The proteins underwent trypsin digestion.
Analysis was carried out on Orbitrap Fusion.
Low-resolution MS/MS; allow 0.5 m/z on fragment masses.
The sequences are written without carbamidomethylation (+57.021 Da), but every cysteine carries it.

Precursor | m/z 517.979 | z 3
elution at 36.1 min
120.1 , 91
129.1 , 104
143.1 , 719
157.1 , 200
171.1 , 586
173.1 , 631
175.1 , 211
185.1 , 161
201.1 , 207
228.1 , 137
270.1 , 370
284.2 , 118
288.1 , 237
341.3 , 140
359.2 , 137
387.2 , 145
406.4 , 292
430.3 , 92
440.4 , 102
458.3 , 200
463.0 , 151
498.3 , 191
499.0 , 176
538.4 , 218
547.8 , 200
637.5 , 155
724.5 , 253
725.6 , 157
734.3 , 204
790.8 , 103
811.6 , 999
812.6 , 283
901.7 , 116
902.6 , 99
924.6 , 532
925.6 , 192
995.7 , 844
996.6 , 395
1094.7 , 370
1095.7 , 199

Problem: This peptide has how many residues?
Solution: Peptide length = 15 residues.

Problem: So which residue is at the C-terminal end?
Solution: Arginine, written R.

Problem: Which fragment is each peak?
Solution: {"175.1": "y1", "288.1": "y2", "201.1": "y3²⁺", "538.4": "y4", "637.5": "y5", "724.5": "y6", "811.6": "y7", "406.4": "y7²⁺", "924.6": "y8", "463.0": "y8²⁺", "995.7": "y9", "498.3": "y9²⁺", "1094.7": "y10", "547.8": "y10²⁺", "171.1": "b2", "458.3": "b5", "157.1": "y1-H2O", "440.4": "b5-H2O", "143.1": "a2", "430.3": "a5", "812.6": "y7 M+1", "925.6": "y8 M+1", "996.6": "y9 M+1", "1095.7": "y10 M+1"}

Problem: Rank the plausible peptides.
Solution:
- VASSIVAISSVHLLR [confident, 99%]

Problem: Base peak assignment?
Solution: The peak at m/z 811.6 is the ion y7, which here means the last 7 residues (SSVHLLR), charge 1+.